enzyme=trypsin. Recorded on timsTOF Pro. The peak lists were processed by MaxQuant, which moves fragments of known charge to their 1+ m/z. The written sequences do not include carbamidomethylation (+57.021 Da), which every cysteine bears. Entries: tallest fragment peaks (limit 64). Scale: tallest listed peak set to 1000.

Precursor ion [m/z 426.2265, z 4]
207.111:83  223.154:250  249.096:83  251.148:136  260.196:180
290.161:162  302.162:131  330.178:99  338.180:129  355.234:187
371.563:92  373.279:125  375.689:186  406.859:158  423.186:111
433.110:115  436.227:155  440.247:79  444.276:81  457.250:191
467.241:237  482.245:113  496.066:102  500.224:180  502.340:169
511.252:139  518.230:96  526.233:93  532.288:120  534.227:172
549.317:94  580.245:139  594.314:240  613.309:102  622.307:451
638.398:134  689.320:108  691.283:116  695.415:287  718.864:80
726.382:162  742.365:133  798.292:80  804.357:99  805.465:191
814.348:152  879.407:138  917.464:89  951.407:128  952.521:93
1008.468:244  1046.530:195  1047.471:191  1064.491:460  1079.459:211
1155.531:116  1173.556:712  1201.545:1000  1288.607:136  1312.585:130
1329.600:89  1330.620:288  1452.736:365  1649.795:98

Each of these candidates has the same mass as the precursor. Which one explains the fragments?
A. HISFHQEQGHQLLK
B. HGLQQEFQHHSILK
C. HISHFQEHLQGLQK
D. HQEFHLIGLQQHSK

A, namely HISFHQEQGHQLLK.

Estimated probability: 99%
Peak labels: b10 at 1201.545, a10 at 1173.556, b9 at 1064.491, b5 at 622.307, y6 at 695.415, a2 at 223.154, a5 at 594.314, b4-H2O at 467.241, b9-NH3 at 1047.471, QLL internal at 355.234, b6^2 at 375.689, y2 at 260.196, SFHQ internal at 500.224, y12^2 at 726.382, GHQL internal at 436.227, b7 at 879.407, b2 at 251.148, y5 at 638.398, b11-NH3 at 1312.585, b3 at 338.180, y3 at 373.279, y8 at 952.521, b11 at 1329.600